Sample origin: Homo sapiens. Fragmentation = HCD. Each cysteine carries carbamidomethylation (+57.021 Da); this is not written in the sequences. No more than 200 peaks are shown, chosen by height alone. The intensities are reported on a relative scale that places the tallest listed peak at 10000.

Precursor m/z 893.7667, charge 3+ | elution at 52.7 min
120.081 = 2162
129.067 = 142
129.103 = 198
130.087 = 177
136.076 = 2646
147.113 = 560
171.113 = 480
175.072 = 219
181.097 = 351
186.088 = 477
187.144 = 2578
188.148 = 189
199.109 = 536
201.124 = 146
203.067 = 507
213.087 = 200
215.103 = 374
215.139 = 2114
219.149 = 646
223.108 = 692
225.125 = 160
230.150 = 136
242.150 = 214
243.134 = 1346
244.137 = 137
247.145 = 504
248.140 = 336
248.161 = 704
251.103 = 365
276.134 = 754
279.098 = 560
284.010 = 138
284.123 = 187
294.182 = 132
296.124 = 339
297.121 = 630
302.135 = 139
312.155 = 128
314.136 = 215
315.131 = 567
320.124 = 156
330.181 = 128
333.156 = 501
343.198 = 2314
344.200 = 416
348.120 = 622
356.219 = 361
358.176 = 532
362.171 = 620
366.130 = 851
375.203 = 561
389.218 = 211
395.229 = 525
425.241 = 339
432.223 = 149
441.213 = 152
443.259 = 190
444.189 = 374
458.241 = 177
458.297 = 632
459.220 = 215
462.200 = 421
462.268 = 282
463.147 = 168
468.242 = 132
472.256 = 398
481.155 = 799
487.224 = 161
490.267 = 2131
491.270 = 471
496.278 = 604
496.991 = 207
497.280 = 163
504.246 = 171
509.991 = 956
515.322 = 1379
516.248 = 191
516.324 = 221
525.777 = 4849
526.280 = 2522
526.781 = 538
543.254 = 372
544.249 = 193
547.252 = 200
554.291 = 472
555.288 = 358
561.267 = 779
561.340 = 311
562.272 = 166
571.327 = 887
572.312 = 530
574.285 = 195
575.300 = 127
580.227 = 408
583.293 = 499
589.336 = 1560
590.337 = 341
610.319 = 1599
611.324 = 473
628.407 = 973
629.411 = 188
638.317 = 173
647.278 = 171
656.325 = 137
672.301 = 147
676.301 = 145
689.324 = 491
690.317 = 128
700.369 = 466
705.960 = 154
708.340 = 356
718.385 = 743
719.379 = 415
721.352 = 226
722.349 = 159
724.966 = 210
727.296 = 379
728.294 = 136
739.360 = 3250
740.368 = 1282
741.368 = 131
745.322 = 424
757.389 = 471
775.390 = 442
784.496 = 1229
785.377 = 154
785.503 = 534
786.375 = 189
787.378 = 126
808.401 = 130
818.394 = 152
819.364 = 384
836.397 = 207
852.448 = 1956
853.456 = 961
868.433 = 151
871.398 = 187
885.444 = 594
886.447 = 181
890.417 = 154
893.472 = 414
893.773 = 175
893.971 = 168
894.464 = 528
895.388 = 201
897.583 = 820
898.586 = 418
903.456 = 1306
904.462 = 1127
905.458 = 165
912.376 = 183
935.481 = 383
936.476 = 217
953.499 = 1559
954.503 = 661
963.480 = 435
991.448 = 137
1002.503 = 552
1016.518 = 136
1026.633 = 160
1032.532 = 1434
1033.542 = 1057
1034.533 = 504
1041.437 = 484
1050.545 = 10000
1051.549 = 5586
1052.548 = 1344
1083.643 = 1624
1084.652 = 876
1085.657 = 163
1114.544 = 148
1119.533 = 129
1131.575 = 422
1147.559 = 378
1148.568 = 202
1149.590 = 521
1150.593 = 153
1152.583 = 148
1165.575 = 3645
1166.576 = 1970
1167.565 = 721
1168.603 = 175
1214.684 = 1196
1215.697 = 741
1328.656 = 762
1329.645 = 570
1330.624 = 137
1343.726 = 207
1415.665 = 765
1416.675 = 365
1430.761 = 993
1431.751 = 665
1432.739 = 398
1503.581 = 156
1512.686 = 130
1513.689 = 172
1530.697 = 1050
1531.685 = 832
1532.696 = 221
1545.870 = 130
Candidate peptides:
1) TIQFVEGQFVDSYDPTIENTFTK (99%)
Mods: none; Precursor mass error: +1.2 ppm; Explained intensity: 58%; Order not fixed by the main ion series: T1-I2, G7-Q8, F9-V10, S12-Y13
Interpreted peaks: y1 = 147.11, y2 = 248.16, y3 = 395.23, y4 = 496.28, y5 = 610.32, y6 = 739.36, y7 = 852.45, y8 = 953.50, y9 2+ = 525.78, y10 = 1165.58, y10 2+ = 583.29, y12 = 1415.67, y12 2+ = 708.34, y13 = 1530.70, b2 = 215.14, b3 = 343.20, b4 = 490.27, b5 = 589.34, b6 = 718.39, b8 = 903.46, b10 = 1149.59, y1-H2O = 129.10, y1-NH3 = 130.09, y2-H2O = 230.15, y6-H2O = 721.35, y8-H2O = 935.48, y8-H2O 2+ = 468.24, y10-H2O = 1147.56, y10-H2O 2+ = 574.29, y13-H2O = 1512.69, b4-H2O = 472.26, b5-H2O = 571.33, b5-NH3 = 572.31, b6-H2O = 700.37, b7-H2O = 757.39, b8-H2O = 885.44, b10-H2O = 1131.58, a2 = 187.14, a5 = 561.34, prec 3+ = 893.77, int(PT-CO) = 171.11, int(DS-CO) = 175.07, int(PT-H2O) = 181.10, int(GQ) = 186.09, int(PT) = 199.11, int(DS) = 203.07, int(DP) = 213.09, int(VD) = 215.10, int(FV-CO) = 219.15, int(SY-CO) = 223.11, int(IE-H2O) = 225.13, int(IQ) = 242.15, int(IE) = 243.13, int(FV) = 247.15, int(QF-CO) = 248.14, int(SY) = 251.10, int(QF) = 276.13, int(YD) = 279.10, int(VDS-H2O) = 284.12, int(DPT-H2O) = 296.12, int(EGQ-H2O) = 297.12, int(VDS) = 302.14, int(DPT) = 314.14, int(EGQ) = 315.13, int(GQF) = 333.16, int(DSY-H2O) = 348.12, int(FVD) = 362.17, int(DSY) = 366.13, int(QFV) = 375.20, int(IQF) = 389.22, int(GQFV) = 432.22, int(EGQF) = 462.20, int(DSYD) = 481.16, int(QFVE) = 504.25, int(PTIENT) = 656.33, imm(F) = 120.08, imm(Y) = 136.08, a2 isotope = 188.15, int(IE) isotope = 244.14, b3 isotope = 344.20, b4 isotope = 491.27, y4 isotope = 497.28, y9 2+ isotope = 526.28, y9 2+ 2nd isotope = 526.78, b5 isotope = 590.34, y5 isotope = 611.32, y6-H2O isotope = 722.35, y6 isotope = 740.37, y6 2nd isotope = 741.37, y7 isotope = 853.46, b8-H2O isotope = 886.45, b8 isotope = 904.46, b8 2nd isotope = 905.46, y8 isotope = 954.50, y10-H2O isotope = 1148.57, b10 isotope = 1150.59, y10 isotope = 1166.58, y12 isotope = 1416.68, y13-H2O isotope = 1513.69